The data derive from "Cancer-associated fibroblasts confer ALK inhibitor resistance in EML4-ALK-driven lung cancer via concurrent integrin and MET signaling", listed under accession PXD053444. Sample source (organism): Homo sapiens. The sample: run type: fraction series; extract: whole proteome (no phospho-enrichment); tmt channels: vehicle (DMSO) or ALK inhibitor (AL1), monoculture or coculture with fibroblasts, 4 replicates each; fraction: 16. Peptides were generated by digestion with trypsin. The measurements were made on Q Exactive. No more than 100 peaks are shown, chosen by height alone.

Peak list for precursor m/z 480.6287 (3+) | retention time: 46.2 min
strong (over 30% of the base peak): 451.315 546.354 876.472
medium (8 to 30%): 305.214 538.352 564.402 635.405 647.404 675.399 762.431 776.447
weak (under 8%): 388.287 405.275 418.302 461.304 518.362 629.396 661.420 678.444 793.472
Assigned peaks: 451.315 y1 +K(tmtpro), 564.402 y2 +L, 678.444 y3 +N, 793.472 y4 +D, 546.354 b2 +(tmtpro)-QL, 647.404 b3 +T, 762.431 b4 +D, 876.472 b5 +N, 661.420 y3-17, 776.447 y4-17, 629.396 b3-18, 405.275 a1, 518.362 a2, 305.214 cleaved tag
Sequences that fit:
1. (tmtpro)-QLTDNLK(tmtpro)	0.90
Modifications: a TMTpro tag on the N-terminus and a TMTpro tag on K7; Error: +0.1 ppm; Matched intensity: 80%; Bond coverage: 5 of 6; Protein: CD109 antigen (CD109, Q6YHK3); Species: Homo sapiens; Order not shown by the fragments: Q1-L2